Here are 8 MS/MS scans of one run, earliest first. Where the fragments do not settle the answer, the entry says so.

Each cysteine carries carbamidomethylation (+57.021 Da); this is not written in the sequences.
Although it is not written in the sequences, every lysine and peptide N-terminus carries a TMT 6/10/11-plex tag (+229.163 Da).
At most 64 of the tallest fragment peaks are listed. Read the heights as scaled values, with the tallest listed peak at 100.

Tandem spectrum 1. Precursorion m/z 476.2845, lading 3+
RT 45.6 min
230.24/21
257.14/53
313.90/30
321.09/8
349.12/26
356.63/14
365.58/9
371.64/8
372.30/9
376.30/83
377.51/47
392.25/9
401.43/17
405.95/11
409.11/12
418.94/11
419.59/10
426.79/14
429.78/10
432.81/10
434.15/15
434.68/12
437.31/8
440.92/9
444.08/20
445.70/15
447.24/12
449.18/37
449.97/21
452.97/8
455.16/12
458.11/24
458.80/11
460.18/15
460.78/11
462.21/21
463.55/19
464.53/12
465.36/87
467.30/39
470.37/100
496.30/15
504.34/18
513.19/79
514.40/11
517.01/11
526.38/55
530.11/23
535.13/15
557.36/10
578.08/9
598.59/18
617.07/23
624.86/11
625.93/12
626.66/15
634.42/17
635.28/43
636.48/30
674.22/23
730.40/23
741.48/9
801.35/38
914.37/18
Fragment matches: 376.30 (y1), 513.19 (y2), 257.14 (y2^2), 313.90 (y3^2), 349.12 (y4^2), 405.95 (y5^2), 449.18 (y6^2), 530.11 (b3), 617.07 (b4), 730.40 (b5), 365.58 (b5^2), 801.35 (b6), 401.43 (b6^2), 914.37 (b7), 526.38 (b8^2), 470.37 (p-H2O^3)
First choice: GQN[Deamidated]SLALHK, probability 80%; else GQ[Deamidated]NSLALHK, probability 15%
The peaks do not settle the modification site.

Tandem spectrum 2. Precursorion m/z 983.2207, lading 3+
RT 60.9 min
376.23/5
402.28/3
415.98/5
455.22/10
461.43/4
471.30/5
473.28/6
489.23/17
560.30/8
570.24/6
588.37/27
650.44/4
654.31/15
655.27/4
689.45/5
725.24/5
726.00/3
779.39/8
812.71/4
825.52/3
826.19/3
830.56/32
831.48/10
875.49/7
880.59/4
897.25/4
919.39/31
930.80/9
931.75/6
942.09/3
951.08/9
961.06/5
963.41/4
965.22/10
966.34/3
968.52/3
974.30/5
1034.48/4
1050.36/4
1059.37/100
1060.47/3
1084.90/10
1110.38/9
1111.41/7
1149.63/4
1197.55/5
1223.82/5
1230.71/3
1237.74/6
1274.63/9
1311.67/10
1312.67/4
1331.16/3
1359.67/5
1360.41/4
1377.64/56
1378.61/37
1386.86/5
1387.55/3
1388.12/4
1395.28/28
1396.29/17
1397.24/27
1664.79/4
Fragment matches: 376.23 (y1), 473.28 (y2), 830.56 (y3), 415.98 (y3^2), 875.49 (y12^2), 919.39 (y13^2), 1084.90 (y16^2), 1230.71 (y18^2), 1274.63 (y19^2), 650.44 (b4), 779.39 (b5), 880.59 (b6), 1110.38 (b8), 1197.55 (b9), 1059.37 (b18^2), 1237.74 (b19^2), 455.22 (y2-H2O), 963.41 (b7-H2O), 831.48 (y3 iso1), 1111.41 (b8 iso1)
First choice: GLSYETTESPRPVGQVADKPK with an M+1 precursor, probability 98%
Molecular formula: C122[13C]12H219N30[15N]3O40
Cleavages seen: 10 of 20

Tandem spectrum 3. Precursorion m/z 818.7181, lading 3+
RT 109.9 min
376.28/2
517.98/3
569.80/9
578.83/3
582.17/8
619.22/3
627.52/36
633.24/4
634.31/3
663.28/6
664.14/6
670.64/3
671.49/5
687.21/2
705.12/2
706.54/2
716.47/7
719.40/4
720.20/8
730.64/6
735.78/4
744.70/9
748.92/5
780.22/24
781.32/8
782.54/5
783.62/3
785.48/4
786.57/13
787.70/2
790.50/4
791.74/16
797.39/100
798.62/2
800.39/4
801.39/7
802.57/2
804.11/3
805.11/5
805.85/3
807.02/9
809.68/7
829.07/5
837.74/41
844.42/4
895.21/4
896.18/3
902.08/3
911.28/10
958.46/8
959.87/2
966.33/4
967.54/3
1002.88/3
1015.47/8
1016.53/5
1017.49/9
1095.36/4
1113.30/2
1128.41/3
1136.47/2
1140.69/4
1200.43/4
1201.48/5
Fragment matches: 633.24 (y5), 966.33 (y8), 1200.43 (y10), 569.80 (b7^2), 627.52 (b8^2), 744.70 (b10^2), 837.74 (b12^2), 911.28 (b13^2), 780.22 (y6 or b11^2)
First choice: RDFTFNQDSFADFPDM[Oxidation]VR with an M+1 precursor, probability 90%; else RDFTFNQDSFADFP[Oxidation]DMVR with an M+1 precursor, probability 5%
The peaks do not settle the modification site.
Molecular formula: C106[13C]4H158N27[15N]O34S
Cleavages seen: 5 of 17

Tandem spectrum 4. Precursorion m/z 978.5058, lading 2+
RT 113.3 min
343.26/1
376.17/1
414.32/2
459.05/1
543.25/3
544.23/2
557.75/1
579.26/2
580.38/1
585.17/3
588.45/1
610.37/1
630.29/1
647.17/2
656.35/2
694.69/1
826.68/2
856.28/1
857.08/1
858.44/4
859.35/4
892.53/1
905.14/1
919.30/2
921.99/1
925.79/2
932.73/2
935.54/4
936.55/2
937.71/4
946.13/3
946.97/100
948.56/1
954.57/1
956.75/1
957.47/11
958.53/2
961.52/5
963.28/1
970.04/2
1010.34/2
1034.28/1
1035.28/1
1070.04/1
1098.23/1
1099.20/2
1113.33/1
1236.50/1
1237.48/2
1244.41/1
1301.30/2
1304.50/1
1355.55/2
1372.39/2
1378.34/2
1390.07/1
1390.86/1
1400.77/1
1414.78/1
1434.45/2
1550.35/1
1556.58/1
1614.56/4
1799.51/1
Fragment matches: 543.25 (b3), 656.35 (b4), 858.44 (b6), 957.47 (b7), 958.53 (b7 iso1)
First choice: LAEISDVW[Dioxidation]EEM[Oxidation]K, probability 40%

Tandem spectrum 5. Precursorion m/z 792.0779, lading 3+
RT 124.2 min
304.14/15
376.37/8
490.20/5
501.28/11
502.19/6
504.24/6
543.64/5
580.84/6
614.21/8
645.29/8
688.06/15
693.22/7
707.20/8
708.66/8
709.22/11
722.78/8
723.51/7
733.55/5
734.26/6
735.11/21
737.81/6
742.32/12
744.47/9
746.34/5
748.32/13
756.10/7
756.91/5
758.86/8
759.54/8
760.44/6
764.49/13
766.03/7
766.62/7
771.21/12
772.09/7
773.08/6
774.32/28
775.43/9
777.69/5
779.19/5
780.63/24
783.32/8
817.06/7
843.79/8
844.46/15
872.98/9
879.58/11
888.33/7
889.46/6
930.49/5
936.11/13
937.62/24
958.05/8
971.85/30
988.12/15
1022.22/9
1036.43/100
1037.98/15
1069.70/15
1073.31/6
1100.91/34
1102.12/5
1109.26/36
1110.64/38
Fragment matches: 304.14 (y2), 504.24 (y4), 688.06 (y6), 930.49 (y8), 817.06 (y13^2), 937.62 (y15^2), 1037.98 (y17^2), 501.28 (b3), 614.21 (b4), 742.32 (b5), 722.78 (b10^2), 843.79 (b12^2), 879.58 (b13^2), 936.11 (b14^2), 971.85 (b15^2), 1036.43 (b16^2), 1100.91 (b17^2)
First choice: AAELQAQW[Dioxidation]ERLEALAEER, probability 80%

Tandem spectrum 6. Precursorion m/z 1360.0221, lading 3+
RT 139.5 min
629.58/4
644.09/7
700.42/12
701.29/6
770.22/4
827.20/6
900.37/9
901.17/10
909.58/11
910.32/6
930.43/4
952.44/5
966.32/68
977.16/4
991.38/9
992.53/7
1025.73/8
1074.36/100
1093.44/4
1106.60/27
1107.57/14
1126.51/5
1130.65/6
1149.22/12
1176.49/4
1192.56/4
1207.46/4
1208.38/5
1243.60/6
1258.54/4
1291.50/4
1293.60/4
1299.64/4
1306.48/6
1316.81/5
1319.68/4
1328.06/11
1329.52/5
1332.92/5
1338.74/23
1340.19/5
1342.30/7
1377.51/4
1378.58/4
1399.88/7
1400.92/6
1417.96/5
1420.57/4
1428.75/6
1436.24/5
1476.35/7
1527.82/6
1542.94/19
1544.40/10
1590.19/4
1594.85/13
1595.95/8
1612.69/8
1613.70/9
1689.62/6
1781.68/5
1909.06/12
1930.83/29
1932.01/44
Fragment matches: 991.38 (y9), 1106.60 (y10), 1207.46 (y11), 1306.48 (y12), 977.16 (y18^2), 1025.73 (y19^2), 1074.36 (y20^2), 1130.65 (y21^2), 1476.35 (y27^2), 1126.51 (b7), 644.09 (b8^2), 1399.88 (b9), 700.42 (b9^2), 909.58 (b13^2), 1930.83 (b14), 966.32 (b14^2), 992.53 (y9 iso1), 1107.57 (y10 iso1), 1400.92 (b9 iso1)
First choice: KPAGISNCLPSSFLPPPESFDAVTDSGIEEVDSR with an M+1 precursor, probability 80%; else KPAGISN[Deamidated]CLPSSFLPPPESFDAVTDSGIEEVDSR, probability 5%
A deamidated peptide is hard to tell from a heavier isotope of the unmodified one.

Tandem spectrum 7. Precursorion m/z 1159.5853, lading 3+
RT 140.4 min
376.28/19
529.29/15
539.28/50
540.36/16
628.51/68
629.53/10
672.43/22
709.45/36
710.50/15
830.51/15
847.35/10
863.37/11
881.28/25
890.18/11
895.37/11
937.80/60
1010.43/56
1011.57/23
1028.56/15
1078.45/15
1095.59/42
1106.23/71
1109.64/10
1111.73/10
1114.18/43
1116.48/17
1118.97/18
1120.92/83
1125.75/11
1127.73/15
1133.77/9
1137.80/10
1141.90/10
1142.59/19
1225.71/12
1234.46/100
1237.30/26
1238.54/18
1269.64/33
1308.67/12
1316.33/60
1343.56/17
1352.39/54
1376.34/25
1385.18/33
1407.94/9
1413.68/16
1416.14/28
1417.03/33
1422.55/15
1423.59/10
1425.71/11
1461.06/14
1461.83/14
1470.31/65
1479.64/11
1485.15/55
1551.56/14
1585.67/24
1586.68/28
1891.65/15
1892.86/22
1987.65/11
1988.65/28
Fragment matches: 376.28 (y1), 539.28 (y2), 709.45 (y4), 895.37 (y6), 1010.43 (y7), 1308.67 (y10), 1422.55 (y11), 1585.67 (y12), 529.29 (b3), 628.51 (b4), 890.18 (b14^2), 1120.92 (b18^2), 1234.46 (b20^2), 1551.56 (b26^2), 1416.14 (y23-H2O^2), 1111.73 (b18-H2O^2), 830.51 (b5 or b13-H2O^2), 540.36 (y2 iso1), 629.53 (b4 iso1), 710.50 (y4 iso1), 1011.57 (y7 iso1), 1423.59 (y11 iso1), 1586.68 (y12 iso1)
First choice: ISVVW[Oxidation]NDDDSSTLTIYNANIDDAGIYK, probability 85%
Molecular formula: C148[13C]8H240N34[15N]2O53
Cleavages seen: 12 of 26

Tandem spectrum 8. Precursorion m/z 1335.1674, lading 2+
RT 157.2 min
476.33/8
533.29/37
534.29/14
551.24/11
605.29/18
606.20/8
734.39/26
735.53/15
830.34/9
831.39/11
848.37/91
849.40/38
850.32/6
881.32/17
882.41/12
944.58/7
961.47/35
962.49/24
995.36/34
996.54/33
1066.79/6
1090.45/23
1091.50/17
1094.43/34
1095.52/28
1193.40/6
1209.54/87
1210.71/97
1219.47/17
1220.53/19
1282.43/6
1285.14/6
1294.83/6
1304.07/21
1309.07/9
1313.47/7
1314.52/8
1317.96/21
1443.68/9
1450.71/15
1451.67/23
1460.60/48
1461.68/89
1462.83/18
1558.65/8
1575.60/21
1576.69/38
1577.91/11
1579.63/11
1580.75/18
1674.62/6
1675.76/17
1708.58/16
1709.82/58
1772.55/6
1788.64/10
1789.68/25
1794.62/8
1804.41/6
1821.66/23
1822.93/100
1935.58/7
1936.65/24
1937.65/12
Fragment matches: 551.24 (y4), 848.37 (y7), 961.47 (y8), 1090.45 (y9), 1219.47 (y10), 1460.60 (y12), 1575.60 (y13), 1674.62 (y14), 1788.64 (y15), 476.33 (b2), 605.29 (b3), 734.39 (b4), 881.32 (b5), 995.36 (b6), 1094.43 (b7), 1209.54 (b8), 1450.71 (b10), 1579.63 (b11), 1708.58 (b12), 1821.66 (b13), 830.34 (y7-H2O), 831.39 (y7-NH3), 1443.68 (y12-NH3), 1558.65 (y13-NH3), 606.20 (b3 iso1), 735.53 (b4 iso1), 849.40 (y7 iso1), 882.41 (b5 iso1), 962.49 (y8 iso1), 1091.50 (y9 iso1), 1095.52 (b7 iso1)
First choice: VFEEFNVDLQEELPSLW[Oxidation]SSR, probability 65%

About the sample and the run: The sample material stems from Mus musculus. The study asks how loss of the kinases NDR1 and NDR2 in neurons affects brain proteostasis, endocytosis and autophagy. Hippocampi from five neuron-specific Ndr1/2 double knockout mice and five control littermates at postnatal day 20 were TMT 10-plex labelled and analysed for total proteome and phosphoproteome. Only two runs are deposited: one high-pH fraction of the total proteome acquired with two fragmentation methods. Peptides were produced with trypsin as the protease. Instrument and fragmentation method: Orbitrap Eclipse, CID. Fragment masses are of low resolution, good to about 0.5 m/z.